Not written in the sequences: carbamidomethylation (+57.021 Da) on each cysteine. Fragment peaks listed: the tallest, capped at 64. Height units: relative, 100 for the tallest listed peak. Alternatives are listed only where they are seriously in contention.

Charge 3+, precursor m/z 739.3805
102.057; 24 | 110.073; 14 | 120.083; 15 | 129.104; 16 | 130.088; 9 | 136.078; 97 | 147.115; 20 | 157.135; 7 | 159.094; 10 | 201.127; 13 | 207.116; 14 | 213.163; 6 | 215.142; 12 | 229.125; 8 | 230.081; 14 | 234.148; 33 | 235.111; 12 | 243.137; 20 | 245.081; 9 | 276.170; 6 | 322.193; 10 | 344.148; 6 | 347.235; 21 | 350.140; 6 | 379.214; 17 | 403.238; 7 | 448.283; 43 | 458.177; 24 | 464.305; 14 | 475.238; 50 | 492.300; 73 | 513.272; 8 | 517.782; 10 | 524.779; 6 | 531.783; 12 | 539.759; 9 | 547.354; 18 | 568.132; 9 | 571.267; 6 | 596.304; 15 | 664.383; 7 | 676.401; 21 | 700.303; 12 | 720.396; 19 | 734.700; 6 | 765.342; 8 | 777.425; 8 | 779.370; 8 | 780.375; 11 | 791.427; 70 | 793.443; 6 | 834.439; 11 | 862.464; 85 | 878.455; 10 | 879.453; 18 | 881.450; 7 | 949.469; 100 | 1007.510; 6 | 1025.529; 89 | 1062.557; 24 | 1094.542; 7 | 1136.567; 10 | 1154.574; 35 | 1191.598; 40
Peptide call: IAHGLPMGGDLEYADEVTLSK (confidence 0.99)
Modifications: none | Calculated mass: 2215.0831 Da | Mass error: +16.5 ppm | Intensity explained: 86% | Cleavages seen: 17 of 20 | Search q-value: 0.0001 | Neutral mass: 2215.120 Da | Order taken from the database: I1-H3, P6-M7
Peak identities: 949.469 b10+; 136.078 immonium Y; 1025.529 y9+; 862.464 y8+; 492.300 b5+; 791.427 y7+; 475.238 b10++; 448.283 y4+; 1191.598 b12+; 1154.574 y10+; 234.148 y2+; 102.057 immonium E; 1062.557 b11+; 458.177 internal PMGGD; 676.401 y6+; 347.235 y3+; 147.115 y1+; 243.137 internal LE; 720.396 b7+; 547.354 y5+; 379.214 b4+; 129.104 y1-H2O+; 596.304 b12++; 230.081 internal GGD; 207.116 internal YA-CO; 110.073 immonium H; 464.305 a5+; 201.127 internal VT; 215.142 internal TL; 235.111 internal YA; 531.783 b11++; 834.439 b9+; 322.193 b3+; 1136.567 y10-H2O+; 245.081 internal DE; 130.088 y1-NH3+; 513.272 y9++; 777.425 b8+; 157.135 a2+; 571.267 internal PMGGDL; 1007.510 y9-H2O+; 350.140 internal YAD; 344.148 internal DEV

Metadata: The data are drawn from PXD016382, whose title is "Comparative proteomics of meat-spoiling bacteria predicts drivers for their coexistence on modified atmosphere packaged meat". Conditions of this sample: material: bacterial cells; medium: meat simulation medium; time: exponential growth phase. The digesting enzyme was trypsin. Spectra were recorded on Q Exactive HF-X using HCD fragmentation.